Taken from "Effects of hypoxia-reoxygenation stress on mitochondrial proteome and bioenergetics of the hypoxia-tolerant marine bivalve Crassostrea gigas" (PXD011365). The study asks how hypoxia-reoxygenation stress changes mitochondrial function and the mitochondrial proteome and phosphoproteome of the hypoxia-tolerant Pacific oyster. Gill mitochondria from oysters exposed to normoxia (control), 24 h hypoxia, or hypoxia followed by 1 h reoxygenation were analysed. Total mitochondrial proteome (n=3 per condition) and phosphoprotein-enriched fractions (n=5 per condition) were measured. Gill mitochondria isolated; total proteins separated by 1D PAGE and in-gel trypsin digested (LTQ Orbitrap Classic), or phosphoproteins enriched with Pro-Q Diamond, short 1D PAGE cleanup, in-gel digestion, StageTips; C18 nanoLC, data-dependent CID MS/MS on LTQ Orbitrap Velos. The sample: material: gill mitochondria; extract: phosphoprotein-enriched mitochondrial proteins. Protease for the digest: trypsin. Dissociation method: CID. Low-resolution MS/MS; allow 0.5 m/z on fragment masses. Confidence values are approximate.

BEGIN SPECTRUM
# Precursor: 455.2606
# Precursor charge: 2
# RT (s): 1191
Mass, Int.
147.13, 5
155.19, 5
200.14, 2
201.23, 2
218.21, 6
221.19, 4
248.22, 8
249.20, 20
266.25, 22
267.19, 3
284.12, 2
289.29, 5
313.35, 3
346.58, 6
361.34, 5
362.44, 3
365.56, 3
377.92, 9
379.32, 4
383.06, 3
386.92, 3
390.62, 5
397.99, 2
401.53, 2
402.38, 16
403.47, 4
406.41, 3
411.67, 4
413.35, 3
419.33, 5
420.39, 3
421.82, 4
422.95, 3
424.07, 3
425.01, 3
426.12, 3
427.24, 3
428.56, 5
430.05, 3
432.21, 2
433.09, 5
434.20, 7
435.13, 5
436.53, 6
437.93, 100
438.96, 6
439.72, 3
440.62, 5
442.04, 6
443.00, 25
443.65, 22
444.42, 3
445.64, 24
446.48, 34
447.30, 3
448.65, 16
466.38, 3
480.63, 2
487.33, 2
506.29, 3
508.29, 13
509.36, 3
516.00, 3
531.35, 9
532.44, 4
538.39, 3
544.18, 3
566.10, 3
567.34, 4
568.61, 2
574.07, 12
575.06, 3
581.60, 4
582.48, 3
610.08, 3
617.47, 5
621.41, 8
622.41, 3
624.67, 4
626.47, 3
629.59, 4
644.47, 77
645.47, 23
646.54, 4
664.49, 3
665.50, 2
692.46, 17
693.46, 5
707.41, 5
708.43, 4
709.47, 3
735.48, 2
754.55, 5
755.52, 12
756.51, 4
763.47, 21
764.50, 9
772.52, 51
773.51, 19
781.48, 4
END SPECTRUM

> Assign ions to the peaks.
644.47: y6, 772.52: y7, 446.48: p-H2O²⁺, 645.47: y6 13C, 266.25: b2 or y5²⁺, 763.47: b7, 249.20: b2-NH3, 773.51: y7 13C, 692.46: b6, 402.38: y4, 508.29: b4, 755.52: y7-NH3, 531.35: y5, 764.50: b7 13C, 377.92: y7-H2O²⁺, 621.41: b5, 248.22: b2-H2O, 218.21: y2, 289.29: y3, 754.55: y7-H2O, 361.34: b3-H2O, 693.46: b6 13C, 147.13: y1, 403.47: y4 13C, 756.51: y7-NH3 13C, 379.32: b3, 532.44: y5 13C, 509.36: b4 13C, 626.47: y6-H2O, 622.41: b5 13C

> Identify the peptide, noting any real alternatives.
* HQLELAAK | 99%

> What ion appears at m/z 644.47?
Peak at m/z 644.47, assigned y6: the last 6 residues (LELAAK), charge 1+.